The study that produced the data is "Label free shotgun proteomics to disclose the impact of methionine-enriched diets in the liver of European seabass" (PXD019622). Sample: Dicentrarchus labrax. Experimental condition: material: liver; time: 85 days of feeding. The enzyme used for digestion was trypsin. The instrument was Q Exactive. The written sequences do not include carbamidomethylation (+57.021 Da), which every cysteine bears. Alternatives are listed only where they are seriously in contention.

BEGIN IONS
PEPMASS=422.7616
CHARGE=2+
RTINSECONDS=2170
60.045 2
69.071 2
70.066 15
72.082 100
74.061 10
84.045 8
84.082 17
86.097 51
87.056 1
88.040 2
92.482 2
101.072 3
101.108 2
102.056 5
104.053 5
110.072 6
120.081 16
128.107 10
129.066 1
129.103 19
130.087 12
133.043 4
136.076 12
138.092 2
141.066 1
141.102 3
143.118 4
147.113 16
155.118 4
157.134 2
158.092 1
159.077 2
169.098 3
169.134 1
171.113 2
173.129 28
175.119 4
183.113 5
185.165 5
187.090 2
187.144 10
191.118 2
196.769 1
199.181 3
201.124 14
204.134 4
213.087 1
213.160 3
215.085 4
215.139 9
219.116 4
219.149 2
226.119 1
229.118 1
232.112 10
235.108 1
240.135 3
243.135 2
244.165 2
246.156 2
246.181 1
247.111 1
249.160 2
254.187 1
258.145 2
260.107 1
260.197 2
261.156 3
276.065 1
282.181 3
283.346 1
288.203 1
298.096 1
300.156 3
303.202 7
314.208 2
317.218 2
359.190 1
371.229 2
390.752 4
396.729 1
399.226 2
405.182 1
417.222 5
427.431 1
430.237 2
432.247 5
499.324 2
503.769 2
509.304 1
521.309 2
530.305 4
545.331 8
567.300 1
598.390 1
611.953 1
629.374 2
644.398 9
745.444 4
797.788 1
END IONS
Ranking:
#1 VTVIEGVK (very strong)
Elemental formula: C38H69N9O12; Calculated monoisotopic mass: 843.5066 Da; Error: +2.5 ppm; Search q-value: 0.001; Neutral mass: 843.509 Da
Interpreted peaks:
* 147.113 = y1+
* 246.181 = y2+
* 303.202 = y3+
* 432.247 = y4+
* 545.331 = y5+
* 644.398 = y6+
* 745.444 = y7+
* 201.124 = b2+
* 129.103 = y1-H2O+
* 130.087 = y1-NH3+
* 183.113 = b2-H2O+
* 282.181 = b3-H2O+
* 173.129 = a2+
* 185.165 = int VI-CO
* 213.160 = int VI
* 215.139 = int IE-CO
* 243.135 = int IE
* 300.156 = int IEG
* 314.208 = int TVI
* 399.226 = int VIEG
* 72.082 = Imm-V
* 74.061 = Imm-T
* 84.045 = Imm-E-H2O
* 84.082 = Imm-K-NH3
* 86.097 = Imm-L/I
* 101.108 = Imm-K
* 102.056 = Imm-E